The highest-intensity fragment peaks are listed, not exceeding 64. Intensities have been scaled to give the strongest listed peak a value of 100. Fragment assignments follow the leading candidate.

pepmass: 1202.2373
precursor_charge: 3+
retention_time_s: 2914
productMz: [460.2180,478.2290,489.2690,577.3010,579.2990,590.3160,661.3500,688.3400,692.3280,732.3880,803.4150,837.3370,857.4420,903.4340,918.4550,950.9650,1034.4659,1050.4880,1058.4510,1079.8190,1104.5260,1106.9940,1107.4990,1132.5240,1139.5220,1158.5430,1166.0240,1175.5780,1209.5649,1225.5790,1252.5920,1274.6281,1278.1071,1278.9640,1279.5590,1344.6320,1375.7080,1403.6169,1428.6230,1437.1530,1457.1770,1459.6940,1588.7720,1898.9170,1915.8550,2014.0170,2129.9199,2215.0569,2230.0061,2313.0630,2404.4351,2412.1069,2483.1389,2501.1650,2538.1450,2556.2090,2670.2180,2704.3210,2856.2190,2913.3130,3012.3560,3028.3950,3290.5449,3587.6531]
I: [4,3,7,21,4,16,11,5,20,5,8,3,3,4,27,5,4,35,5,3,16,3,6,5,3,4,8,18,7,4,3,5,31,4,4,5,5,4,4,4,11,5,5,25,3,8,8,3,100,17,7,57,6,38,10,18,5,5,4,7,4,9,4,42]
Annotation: y4 at 489.2690, y5 +T at 590.3160, y6 +A at 661.3500, y7 +A at 732.3880, y8 +A at 803.4150, y9 +D at 918.4550, y10 +W at 1104.5260, y11 +A at 1175.5780, y12 +V at 1274.6281, y13 +T at 1375.7080, y13^2 at 688.3400, y15 +NV at 1588.7720, y19 at 2014.0170, y21 +NS at 2215.0569, y24^2 +PEN at 1278.1071, y27 +PNF at 2913.3130, y27^2 at 1457.1770, y28 +D at 3028.3950, y30 +YV at 3290.5449, b5 at 478.2290, b6 +V at 577.3010, b7 +D at 692.3280, b9 +PN at 903.4340, b10 +F at 1050.4880, b21 at 2230.0061, b24 +TVA at 2501.1650, y11-NH3 at 1158.5430, y24-NH3 at 2538.1450, b5-H2O at 460.2180, b22-H2O at 2313.0630, b23-H2O at 2412.1069, b24-H2O at 2483.1389, b25-NH3 at 2670.2180, b27-NH3 at 2856.2190
Putative peptide: TAAAYVDPNFPENNSDPVNNVTVAWDAAATNEVK
Estimated confidence: very high, 99%
Other contenders: none found
Modified residues: none
Calculated mass: 3603.6754 Da
Matched intensity: 72%
Protein match: RagB/SusD domain protein (Fjoh_4558, A5FB66)
Precursor neutral mass: 3603.690 Da
Residues whose order the peaks leave open: T1-A4, P8-N9, P11-N13, N14-S15, D16-N19, N20-V21, N31-K34

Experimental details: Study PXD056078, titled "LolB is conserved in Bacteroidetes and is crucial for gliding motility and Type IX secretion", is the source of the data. Sample organism: Flavobacterium johnsoniae. The proteins were cleaved with trypsin. What were the spectra measured on? timsTOF Pro.